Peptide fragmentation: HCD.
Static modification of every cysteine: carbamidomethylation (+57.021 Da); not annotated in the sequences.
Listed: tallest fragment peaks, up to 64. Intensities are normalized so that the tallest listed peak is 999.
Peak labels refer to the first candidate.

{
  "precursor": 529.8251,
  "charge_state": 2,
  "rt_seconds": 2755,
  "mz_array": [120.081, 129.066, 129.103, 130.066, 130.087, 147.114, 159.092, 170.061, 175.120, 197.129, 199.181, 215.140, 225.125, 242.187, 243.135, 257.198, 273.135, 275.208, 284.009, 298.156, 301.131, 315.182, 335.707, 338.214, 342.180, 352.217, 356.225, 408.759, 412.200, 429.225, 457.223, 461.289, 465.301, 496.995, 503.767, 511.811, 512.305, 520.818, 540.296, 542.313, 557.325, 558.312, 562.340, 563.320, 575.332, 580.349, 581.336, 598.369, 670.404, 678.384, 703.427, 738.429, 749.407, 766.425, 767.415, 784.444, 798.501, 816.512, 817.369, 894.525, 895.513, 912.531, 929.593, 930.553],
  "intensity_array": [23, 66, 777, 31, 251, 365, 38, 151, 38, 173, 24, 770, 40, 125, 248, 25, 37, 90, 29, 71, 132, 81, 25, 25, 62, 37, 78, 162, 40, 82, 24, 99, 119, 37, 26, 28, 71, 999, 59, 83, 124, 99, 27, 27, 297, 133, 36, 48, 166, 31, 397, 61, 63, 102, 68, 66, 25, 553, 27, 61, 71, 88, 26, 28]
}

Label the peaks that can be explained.
147.114 → y1
275.208 → y2
461.289 → y3
575.332 → y4
703.427 → y5
352.217 → y5(2+)
816.512 → y6
408.759 → y6(2+)
929.593 → y7
465.301 → y7(2+)
243.135 → b2
784.444 → b6
912.531 → b7
129.103 → y1-H2O
130.087 → y1-NH3
257.198 → y2-H2O
557.325 → y4-H2O
225.125 → b2-H2O
580.349 → b5-H2O
581.336 → b5-NH3
766.425 → b6-H2O
767.415 → b6-NH3
894.525 → b7-H2O
895.513 → b7-NH3
215.140 → a2
520.818 → parent-H2O(2+)
242.187 → int. LK
273.135 → int. NW-CO
301.131 → int. NW
315.182 → int. WK
429.225 → int. KNW
542.313 → int. LKNW
159.092 → immonium W

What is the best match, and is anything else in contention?
EILKNWKK (near certain, 99%)

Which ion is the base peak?
The peak at m/z 520.818 is parent-H2O(2+): the whole peptide after loss of water.

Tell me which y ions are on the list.
y1, y2, y3, y4, y5, y6 and y7.

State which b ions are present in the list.
b2, b6 and b7.

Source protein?
Protein-glutamine gamma-glutamyltransferase E (TGM3, Q08188), residues 255 to 262.